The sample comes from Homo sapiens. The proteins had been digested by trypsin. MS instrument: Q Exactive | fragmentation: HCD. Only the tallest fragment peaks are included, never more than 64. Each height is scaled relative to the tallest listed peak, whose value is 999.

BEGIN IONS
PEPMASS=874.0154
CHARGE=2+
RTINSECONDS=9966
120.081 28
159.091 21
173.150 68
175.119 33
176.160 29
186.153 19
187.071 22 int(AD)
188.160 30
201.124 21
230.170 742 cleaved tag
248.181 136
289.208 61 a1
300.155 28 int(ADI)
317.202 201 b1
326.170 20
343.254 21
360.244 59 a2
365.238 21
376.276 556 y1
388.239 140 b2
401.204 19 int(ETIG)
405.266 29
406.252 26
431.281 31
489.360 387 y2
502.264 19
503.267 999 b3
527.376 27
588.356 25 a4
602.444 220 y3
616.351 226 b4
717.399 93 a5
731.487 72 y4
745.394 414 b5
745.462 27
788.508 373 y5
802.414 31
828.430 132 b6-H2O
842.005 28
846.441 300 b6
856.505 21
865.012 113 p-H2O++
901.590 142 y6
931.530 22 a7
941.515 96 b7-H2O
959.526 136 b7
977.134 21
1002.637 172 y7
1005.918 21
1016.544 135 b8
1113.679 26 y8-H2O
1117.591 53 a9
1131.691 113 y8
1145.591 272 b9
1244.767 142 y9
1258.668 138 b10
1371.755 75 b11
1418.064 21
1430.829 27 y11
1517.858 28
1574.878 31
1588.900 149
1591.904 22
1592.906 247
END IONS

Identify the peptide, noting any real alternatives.
[TMT6plex]-SADIETIGEILK[TMT6plex] (99%)

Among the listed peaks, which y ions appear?
y1, y2, y3, y4, y5, y6, y7, y8, y9 and y11.